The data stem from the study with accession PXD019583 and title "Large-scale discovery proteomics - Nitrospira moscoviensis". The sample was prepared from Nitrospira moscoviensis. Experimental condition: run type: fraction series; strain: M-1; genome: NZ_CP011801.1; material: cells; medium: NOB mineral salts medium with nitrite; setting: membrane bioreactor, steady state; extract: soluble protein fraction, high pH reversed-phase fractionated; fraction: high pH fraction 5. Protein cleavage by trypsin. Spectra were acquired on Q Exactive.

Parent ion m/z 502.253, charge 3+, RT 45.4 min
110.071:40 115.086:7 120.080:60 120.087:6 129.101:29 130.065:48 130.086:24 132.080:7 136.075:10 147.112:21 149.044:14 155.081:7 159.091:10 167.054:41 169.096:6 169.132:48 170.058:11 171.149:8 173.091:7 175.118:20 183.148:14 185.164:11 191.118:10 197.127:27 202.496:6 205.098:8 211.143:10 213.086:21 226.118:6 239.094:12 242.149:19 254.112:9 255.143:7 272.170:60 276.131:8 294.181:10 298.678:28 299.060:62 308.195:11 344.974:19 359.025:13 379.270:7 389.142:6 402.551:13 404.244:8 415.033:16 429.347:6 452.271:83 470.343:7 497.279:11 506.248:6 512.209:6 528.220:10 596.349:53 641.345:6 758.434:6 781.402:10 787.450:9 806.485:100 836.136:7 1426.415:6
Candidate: [-17.0265]-QTSPDIVFHAAAHK
ID confidence: 90%
Monoisotopic mass: 1503.7470 Da; Matched intensity: 19%; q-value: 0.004; Source protein: Putative polysaccharide biosynthesis protein EpsC (epsC, A0A0K2GFY8); Position in protein: 372-385; Taxon: Nitrospira moscoviensis; Measured neutral mass: 1503.737 Da
Ions assigned:
mz,ion
147.112,y1+
497.279,y5+
781.402,y7+
402.551,y11+++
213.086,b2+
129.101,y1-H2O+
130.086,y1-NH3+
110.071,imm. H
120.080,imm. F